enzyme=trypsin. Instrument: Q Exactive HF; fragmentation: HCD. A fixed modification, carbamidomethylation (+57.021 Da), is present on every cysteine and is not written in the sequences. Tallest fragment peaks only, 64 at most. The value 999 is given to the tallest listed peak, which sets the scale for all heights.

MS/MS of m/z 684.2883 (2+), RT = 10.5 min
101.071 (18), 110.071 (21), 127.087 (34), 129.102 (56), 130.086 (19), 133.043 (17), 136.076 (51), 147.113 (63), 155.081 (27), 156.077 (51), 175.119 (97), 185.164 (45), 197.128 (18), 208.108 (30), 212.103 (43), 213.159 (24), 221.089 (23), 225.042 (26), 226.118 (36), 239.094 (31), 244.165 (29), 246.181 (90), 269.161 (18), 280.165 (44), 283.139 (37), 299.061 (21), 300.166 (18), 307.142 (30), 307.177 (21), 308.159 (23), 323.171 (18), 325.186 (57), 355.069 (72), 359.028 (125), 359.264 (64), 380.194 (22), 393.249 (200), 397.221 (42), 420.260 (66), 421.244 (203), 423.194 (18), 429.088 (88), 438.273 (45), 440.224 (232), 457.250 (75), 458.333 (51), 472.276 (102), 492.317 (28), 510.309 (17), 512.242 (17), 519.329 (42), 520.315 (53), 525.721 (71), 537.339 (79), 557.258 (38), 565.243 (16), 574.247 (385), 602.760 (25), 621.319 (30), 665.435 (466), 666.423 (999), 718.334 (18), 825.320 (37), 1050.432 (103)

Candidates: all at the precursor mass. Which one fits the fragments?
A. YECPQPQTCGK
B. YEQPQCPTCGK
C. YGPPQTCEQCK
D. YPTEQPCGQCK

Choose C, YGPPQTCEQCK.

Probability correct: 99%
Identified fragments: {"147.113": "y1+", "307.142": "y2+", "825.320": "y6+", "1050.432": "y8+", "525.721": "y8++", "574.247": "y9++", "602.760": "y10++", "221.089": "b2+", "129.102": "y1-H2O+", "130.086": "y1-NH3+", "565.243": "y9-H2O++", "101.071": "imm(Q)", "133.043": "imm(C(cam))", "136.076": "imm(Y)"}